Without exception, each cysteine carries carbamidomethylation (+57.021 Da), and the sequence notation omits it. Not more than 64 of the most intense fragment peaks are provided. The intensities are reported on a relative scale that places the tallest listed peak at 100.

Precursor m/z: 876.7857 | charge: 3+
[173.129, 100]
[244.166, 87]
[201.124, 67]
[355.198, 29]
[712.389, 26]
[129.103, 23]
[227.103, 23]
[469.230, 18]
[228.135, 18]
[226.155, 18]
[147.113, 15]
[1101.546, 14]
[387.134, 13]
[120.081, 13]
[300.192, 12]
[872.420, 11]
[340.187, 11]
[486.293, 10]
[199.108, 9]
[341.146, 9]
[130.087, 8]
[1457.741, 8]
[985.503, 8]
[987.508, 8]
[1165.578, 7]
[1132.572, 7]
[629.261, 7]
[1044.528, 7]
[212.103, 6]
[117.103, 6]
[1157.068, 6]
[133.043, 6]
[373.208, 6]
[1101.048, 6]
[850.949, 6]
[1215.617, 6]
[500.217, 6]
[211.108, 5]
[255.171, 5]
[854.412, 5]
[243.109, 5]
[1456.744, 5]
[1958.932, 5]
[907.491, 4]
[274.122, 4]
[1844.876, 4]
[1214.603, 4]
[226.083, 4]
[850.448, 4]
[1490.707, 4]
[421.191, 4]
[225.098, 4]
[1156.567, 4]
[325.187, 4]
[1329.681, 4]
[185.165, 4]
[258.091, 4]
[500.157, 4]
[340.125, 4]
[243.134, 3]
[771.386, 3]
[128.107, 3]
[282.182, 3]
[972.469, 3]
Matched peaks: 147.113 [y1 +K], 244.166 [y2 +P], 373.208 [y3 +E], 486.293 [y4 +I], 712.389 [y6 +PE], 872.420 [y7 +C], 985.503 [y8 +L], 1132.572 [y9 +F], 1456.744 [y12 +PNI], 850.448 [y14(2+) +SR], 1101.048 [y18(2+)], 1214.603 [y20(2+) +VQ], 201.124 [b2 +SL], 300.192 [b3 +V], 129.103 [y1-H2O], 130.087 [y1-NH3], 226.155 [y2-H2O], 355.198 [y3-H2O], 854.412 [y7-H2O], 1156.567 [y19-NH3(2+)], 282.182 [b3-H2O], 173.129 [a2], 199.108 [internal PE-CO], 212.103 [internal PN], 227.103 [internal PE], 228.135 [internal VQ], 243.109 [internal QN], 243.134 [internal EI], 258.091 [internal CP], 274.122 [internal CL], 325.187 [internal PNI], 340.187 [internal PEI], 387.134 [internal CPE], 421.191 [internal FLC], 469.230 [internal PEIE], 500.217 [internal LCPE], 120.081 [immonium F], 133.043 [immonium C(cam)], 850.949 [y14(2+)+i], 1101.546 [y18(2+)+i], 1157.068 [y19-NH3(2+)+i], 1457.741 [y12+i]
Peptide candidates:
#1 SLVQNNCLSRPNIFLCPEIEPK 99%
Modifications: only the fixed ones | Calculated monoisotopic mass: 2627.3200 Da | Precursor error: +5.8 ppm | Matched intensity: 85% | Protein match: SWI/SNF complex subunit SMARCC2 (Smarcc2, Q6PDG5) | Residues: 130-151 | Taxon: Mus musculus | Observed mass: 2627.335 Da | Stretches of unproven order: S1-L2, N5-L8, S9-R10, P11-I13, P17-E18

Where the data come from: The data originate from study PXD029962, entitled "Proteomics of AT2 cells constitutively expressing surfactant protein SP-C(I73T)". Biological source: Mus musculus. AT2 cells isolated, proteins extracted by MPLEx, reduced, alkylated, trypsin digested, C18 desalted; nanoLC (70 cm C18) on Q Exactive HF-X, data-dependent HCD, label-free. Sample details: strain: C57BL/6J; material: isolated lung alveolar type 2 cells; genotype: wild type (WT/CreERT). Proteins were digested with trypsin. The fragments were produced by HCD.